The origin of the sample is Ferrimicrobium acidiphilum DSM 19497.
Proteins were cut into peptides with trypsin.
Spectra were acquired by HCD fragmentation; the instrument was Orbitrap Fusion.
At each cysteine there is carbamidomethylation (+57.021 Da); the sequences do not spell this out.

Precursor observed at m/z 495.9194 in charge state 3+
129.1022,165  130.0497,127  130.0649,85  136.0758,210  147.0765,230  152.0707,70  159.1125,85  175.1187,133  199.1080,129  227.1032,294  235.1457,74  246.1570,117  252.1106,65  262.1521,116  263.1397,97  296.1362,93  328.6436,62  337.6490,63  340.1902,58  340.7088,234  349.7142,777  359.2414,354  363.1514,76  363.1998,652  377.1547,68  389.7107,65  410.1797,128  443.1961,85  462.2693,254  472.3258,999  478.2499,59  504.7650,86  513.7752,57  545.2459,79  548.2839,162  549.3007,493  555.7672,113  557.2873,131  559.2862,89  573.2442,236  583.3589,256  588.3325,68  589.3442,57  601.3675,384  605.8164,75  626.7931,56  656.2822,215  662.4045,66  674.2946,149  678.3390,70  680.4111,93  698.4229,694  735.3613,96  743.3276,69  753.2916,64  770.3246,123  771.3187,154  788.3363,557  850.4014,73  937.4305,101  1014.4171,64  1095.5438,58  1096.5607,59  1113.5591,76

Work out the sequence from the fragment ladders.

The precursor at m/z 495.9194 with charge 3+ has a neutral mass of 1484.736 Da.

Beginning at water plus a proton (19.018), read the y ions from the C-terminus:
y1 175.1187: +156.1009 = R
y2 246.1570: +71.0383 = A
y3 359.2414: +113.0844 = L/I
y4 472.3258: +113.0844 = L/I
y5 601.3675: +129.0417 = E
y6 698.4229: +97.0554 = P
Subtract the last y ion from the whole peptide (MH+): 787.32 = a stretch that the mass alone does not identify

The b ions, taken from the N-terminus, build up from a proton (1.007):
b? 296.1362: +295.1289 = a stretch that the mass alone does not identify
b? 410.1797: +114.0435 = N
b? 573.2442: +163.0645 = Y
b? 674.2946: +101.0504 = T
b? 788.3363: +114.0417 = N

What the steps support is [gap 295.1289]NYTNPELLAR; they leave the rest open. L = Leu or Ile.

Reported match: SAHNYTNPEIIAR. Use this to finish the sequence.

- SAH: calculated 295.128, observed 295.1289
The whole peptide comes to 1484.737 Da, against 1484.736 measured.

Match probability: 99%
Interpreted peaks: 175.1187 is y(1)+, 246.1570 is y(2)+, 359.2414 is y(3)+, 472.3258 is y(4)+, 601.3675 is y(5)+, 698.4229 is y(6)+, 349.7142 is y(6)++, 296.1362 is b(3)+, 410.1797 is b(4)+, 573.2442 is b(5)+, 674.2946 is b(6)+, 337.6490 is b(6)++, 788.3363 is b(7)+, 443.1961 is b(8)++, 583.3589 is y(5)-H2O+, 680.4111 is y(6)-H2O+, 340.7088 is y(6)-H2O++, 656.2822 is b(6)-H2O+, 328.6436 is b(6)-H2O++, 770.3246 is b(7)-H2O+, 545.2459 is a(5)+, 199.1080 is internal PE-CO, 227.1032 is internal PE, 252.1106 is internal HN, 340.1902 is internal PEI, 136.0758 is immonium Y